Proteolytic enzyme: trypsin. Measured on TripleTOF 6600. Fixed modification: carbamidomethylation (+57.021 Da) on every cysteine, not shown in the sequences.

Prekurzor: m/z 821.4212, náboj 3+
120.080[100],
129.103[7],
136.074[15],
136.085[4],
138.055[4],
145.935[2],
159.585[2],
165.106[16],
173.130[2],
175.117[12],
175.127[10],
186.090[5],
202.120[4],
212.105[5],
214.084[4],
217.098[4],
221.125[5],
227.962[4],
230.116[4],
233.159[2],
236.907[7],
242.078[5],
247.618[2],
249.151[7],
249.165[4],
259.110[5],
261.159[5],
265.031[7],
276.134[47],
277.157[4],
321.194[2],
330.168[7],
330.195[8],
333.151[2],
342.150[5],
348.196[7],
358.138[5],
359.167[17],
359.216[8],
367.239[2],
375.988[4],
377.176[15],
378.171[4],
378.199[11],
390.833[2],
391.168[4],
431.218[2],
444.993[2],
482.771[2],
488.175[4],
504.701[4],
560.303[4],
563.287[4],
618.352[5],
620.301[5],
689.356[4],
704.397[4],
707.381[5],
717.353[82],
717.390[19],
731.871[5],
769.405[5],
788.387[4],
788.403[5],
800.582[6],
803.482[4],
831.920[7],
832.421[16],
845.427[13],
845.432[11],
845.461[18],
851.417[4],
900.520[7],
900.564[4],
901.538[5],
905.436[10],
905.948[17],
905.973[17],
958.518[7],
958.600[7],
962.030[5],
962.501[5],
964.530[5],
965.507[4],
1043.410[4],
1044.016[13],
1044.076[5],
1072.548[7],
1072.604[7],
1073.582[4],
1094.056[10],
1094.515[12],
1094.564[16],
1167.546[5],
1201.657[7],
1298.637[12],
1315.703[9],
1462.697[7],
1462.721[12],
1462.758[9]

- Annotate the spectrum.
  - y1, 175.12
- y5, 563.29
- y6, 620.30
- y7, 717.35
- y7++, 359.17
- y8, 845.46
- y9, 958.52
- y10, 1072.55
- y11, 1201.66
- y12, 1315.70
- y13, 1462.72
- y13++, 731.87
- y14++, 788.40
- y15++, 831.92
- y16++, 905.44
- y17++, 962.03
- y19++, 1094.06
- b2, 276.13
- b3, 377.18
- y4-NH3++, 230.12
- y12-NH3, 1298.64
- b2-NH3, 259.11
- int. LF, 261.16
- int. YL, 277.16
- int. LFS, 348.20
- int. NEN, 358.14
- int. TYL, 378.20
- imm F, 120.08
- imm Y, 136.07
- y16++ iso1, 905.95
- y19++ iso1, 1094.56

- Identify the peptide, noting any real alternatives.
  FQTYLFSLFNENLKPGSTAER, probability 99%